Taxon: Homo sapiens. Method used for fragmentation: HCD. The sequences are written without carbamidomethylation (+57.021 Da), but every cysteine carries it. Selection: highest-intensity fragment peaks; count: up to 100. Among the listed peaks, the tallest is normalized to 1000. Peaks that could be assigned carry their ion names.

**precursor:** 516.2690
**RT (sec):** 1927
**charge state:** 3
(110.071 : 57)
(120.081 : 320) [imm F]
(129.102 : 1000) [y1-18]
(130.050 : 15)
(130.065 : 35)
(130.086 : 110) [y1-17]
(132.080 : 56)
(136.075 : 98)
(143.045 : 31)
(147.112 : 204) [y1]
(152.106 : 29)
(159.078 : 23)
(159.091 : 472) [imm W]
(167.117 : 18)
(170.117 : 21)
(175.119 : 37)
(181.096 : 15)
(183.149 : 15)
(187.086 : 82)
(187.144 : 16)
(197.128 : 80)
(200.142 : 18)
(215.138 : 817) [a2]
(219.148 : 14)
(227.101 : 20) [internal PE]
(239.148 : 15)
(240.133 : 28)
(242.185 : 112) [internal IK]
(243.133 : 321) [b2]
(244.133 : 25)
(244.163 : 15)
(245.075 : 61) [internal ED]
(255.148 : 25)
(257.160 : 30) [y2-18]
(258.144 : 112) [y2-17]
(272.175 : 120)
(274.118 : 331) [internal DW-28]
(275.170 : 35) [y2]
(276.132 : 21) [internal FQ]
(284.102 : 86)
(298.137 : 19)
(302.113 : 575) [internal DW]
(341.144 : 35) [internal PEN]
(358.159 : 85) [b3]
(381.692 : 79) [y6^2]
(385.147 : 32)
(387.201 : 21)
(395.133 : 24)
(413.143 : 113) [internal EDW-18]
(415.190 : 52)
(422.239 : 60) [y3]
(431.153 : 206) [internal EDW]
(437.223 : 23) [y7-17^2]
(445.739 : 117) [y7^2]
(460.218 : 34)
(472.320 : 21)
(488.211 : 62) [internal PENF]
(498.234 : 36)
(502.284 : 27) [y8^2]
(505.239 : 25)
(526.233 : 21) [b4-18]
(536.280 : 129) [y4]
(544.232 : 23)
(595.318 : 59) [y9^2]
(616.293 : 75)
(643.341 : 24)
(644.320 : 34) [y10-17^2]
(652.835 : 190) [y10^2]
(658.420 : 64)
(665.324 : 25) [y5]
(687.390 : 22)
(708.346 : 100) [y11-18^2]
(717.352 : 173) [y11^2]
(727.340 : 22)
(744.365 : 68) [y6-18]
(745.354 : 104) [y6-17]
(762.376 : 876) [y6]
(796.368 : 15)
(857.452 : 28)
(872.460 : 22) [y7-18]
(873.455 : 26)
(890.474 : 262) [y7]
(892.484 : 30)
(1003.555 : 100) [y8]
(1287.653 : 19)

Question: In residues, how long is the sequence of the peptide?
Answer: Peptide length = 12 residues.

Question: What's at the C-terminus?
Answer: Residue: lysine (K).

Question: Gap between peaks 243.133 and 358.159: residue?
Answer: The difference is 115.026, which corresponds to aspartate (D), residue mass 115.027.

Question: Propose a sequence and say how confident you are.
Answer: LEDWIKPENFQK (confident, 99%)

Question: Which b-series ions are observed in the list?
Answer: b2 and b3.

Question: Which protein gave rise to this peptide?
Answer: Glutamyl aminopeptidase (ENPEP, Q07075), residues 489 to 500.

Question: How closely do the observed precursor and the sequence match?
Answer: m/z (calc) = 516.2682; error = +1.6 ppm.

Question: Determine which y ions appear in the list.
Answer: y1, y2, y3, y4, y5, y6, y7, y8, y9, y10 and y11.